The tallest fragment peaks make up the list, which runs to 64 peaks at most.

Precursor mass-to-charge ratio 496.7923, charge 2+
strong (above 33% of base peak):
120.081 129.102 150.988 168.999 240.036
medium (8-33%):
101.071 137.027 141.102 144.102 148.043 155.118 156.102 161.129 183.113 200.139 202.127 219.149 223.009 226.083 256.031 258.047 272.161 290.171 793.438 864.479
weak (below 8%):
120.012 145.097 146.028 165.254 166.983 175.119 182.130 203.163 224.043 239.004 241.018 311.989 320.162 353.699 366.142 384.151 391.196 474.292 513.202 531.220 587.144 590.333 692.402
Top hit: KATAFAIEK(me) [75%]; KATAFAIE(me)K [10%]
Too few site-determining ions to place the modification firmly.
Marked peaks, taking the likeliest candidate: 120.081 imm. F, 144.102 y1-NH3, 161.129 y1, 182.130 b2-H2O, 183.113 b2-NH3, 200.139 b2, 272.161 y2-H2O, 290.171 y2, 320.162 int(TAF), 391.196 int(ATAF), 474.292 y4, 590.333 b6, 692.402 y6, 793.438 y7, 864.479 y8

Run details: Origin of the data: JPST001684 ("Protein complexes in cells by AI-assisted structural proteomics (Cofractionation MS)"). Taxonomy: Bacillus subtilis subsp. subtilis str. 168. Experimental condition: strain: 168. The protease used was trypsin. The instrument in this experiment was Q Exactive.